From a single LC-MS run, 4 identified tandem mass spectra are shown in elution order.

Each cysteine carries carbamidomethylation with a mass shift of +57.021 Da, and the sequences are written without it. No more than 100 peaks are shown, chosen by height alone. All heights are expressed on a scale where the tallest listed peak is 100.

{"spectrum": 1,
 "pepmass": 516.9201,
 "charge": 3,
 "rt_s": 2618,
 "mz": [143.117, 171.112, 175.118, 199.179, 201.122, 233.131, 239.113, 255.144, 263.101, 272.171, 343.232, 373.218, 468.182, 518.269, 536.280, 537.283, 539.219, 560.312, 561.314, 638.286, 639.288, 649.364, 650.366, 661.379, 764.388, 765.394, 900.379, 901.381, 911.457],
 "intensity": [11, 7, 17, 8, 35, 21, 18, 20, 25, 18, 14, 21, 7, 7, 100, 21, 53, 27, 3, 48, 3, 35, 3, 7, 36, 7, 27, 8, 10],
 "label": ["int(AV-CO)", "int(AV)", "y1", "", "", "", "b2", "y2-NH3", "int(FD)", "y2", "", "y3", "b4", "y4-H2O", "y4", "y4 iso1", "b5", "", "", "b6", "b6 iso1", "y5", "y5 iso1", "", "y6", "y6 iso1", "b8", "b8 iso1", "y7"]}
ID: THNDAVFDIYTPR (prob. 99%)

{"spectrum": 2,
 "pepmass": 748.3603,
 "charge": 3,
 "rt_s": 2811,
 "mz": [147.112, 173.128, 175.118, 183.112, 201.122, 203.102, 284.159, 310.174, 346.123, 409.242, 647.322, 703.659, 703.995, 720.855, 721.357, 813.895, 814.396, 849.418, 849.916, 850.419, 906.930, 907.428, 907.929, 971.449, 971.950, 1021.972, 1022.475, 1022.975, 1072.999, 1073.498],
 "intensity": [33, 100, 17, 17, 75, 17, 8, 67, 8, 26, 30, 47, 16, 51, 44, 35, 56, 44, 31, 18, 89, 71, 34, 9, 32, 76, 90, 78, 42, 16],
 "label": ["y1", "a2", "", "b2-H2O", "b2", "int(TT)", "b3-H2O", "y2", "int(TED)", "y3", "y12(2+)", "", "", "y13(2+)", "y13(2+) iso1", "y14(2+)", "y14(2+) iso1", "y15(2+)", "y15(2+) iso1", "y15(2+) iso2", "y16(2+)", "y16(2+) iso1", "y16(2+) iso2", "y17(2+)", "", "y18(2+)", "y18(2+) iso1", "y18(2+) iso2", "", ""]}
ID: VTTEDAWFAARPSGTEDVYK (prob. 99%)

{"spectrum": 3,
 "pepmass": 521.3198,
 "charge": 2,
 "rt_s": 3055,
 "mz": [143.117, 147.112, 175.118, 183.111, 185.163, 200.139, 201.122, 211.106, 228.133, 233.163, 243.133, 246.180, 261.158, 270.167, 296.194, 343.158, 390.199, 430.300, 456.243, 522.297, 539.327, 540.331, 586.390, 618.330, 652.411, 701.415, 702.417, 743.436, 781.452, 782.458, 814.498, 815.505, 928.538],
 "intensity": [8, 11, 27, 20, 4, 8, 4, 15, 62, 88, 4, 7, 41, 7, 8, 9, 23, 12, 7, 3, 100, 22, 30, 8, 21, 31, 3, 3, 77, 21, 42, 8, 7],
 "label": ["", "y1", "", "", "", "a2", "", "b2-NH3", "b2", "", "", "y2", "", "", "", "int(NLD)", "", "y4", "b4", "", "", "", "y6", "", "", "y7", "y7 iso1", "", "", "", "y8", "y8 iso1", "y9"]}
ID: LNLDGVAIVK (prob. 99%)

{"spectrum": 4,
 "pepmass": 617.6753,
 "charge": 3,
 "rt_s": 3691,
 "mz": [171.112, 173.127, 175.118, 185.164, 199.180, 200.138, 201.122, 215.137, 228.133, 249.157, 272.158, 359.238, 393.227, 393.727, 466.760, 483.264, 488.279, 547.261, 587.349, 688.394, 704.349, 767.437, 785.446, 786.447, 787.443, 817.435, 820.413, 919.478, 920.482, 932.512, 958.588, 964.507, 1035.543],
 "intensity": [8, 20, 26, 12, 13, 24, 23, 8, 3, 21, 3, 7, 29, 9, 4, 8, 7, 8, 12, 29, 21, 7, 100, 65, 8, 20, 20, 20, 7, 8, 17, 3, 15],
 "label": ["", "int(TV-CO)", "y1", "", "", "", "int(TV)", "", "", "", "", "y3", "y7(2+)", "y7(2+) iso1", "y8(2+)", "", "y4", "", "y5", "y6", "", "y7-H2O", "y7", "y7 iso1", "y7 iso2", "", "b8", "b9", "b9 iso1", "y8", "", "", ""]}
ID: VKETAFSGVFPTVEALR (prob. 99%)

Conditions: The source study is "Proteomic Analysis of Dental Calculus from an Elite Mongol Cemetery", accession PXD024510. Conditions of this sample: organism: Homo sapiens; material: dental calculus (archaeological); extract: SP3 protein extraction, trypsin digest. Digestion protease: trypsin. Data were collected on Q Exactive.